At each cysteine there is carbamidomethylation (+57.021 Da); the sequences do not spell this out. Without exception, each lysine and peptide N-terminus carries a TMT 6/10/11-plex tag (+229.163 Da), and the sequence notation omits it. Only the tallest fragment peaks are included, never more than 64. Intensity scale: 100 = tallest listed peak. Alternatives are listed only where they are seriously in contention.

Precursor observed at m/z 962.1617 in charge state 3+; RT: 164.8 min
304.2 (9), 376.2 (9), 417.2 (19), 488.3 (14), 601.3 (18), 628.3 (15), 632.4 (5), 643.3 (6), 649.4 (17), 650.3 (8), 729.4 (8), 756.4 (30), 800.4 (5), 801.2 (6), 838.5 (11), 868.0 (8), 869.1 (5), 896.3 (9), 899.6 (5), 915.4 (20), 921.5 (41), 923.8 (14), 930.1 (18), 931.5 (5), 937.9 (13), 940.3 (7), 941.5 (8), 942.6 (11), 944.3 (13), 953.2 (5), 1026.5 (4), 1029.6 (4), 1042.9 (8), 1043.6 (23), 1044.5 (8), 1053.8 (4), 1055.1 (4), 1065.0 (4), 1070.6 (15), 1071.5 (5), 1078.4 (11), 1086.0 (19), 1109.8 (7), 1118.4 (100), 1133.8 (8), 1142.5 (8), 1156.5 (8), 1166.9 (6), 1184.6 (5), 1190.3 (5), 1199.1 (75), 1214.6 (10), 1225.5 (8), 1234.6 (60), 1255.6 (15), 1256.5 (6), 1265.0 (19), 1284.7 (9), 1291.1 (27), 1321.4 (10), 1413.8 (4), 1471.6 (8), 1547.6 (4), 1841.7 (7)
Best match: AQDVIWQNASEEQLQDAQLAIER
Conf.: 99%
Mods: only the fixed ones; Elemental formula: C121[13C]4H199N34[15N]O43; Theoretical neutral mass: 2883.4566 Da; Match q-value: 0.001; Protein match: GTPase-activating protein and VPS9 domain-containing protein 1 (GAPVD1, Q14C86); Protein's organism: Homo sapiens; Precursor neutral mass: 2883.463 Da; Specificity: one end was not made by the enzyme; Residues whose order the peaks leave open: A1-V4, S10-E11, E22-R23
Peak labels:
* 304.2 = y2
* 417.2 = y3
* 488.3 = y4
* 601.3 = y5
* 729.4 = y6
* 800.4 = y7
* 915.4 = y8
* 1043.6 = y9
* 1156.5 = y10
* 1284.7 = y11
* 1413.8 = y12
* 1065.0 = y18^2+
* 643.3 = b4
* 756.4 = b5
* 942.6 = b6
* 1070.6 = b7
* 1184.6 = b8
* 1255.6 = b9
* 628.3 = b9^2+
* 1471.6 = b11
* 801.2 = b12^2+
* 921.5 = b14^2+
* 1042.9 = b16^2+
* 1078.4 = b17^2+
* 1142.5 = b18^2+
* 1199.1 = b19^2+
* 1234.6 = b20^2+
* 1291.1 = b21^2+
* 1026.5 = y9-NH3
* 1190.3 = b19-H2O^2+
* 1225.5 = b20-H2O^2+
* 1044.5 = y9 isotope
* 1071.5 = b7 isotope
* 1256.5 = b9 isotope

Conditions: Source species: Homo sapiens. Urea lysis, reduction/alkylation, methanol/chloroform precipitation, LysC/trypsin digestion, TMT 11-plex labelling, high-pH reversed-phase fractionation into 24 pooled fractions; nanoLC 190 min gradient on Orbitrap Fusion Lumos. Digest: trypsin. Instrument: Orbitrap Fusion Lumos; fragmentation: CID. Fragment m/z values are accurate only to about 0.5.